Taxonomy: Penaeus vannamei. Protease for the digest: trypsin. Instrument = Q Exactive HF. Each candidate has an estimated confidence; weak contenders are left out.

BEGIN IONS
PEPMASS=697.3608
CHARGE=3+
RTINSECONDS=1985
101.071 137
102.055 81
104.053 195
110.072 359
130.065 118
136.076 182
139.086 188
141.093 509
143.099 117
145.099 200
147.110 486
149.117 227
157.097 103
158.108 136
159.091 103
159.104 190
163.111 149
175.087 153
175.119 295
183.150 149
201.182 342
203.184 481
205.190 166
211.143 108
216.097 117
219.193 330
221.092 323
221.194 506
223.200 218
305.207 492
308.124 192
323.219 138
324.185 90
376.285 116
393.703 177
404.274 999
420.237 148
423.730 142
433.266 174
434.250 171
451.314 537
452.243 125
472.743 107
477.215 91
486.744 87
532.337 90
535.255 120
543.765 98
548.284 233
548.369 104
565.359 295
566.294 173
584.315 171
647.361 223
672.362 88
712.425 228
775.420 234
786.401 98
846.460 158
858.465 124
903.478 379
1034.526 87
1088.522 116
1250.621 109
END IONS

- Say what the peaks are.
  y1 +K[iTRAQ8plex] at 451.314, y2 +N at 565.359, y3 +F at 712.425, b1 +[iTRAQ8plex]-E at 434.250, b2 +N at 548.284, b3 +V at 647.361, b4 +Q at 775.420, b5 +A at 846.460, b6 +G at 903.478, b7 +M at 1034.526, immonium Q at 101.071, immonium E at 102.055, immonium M at 104.053

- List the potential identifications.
  #1 [iTRAQ8plex]-ENVQAGMESQFNK[iTRAQ8plex]	0.99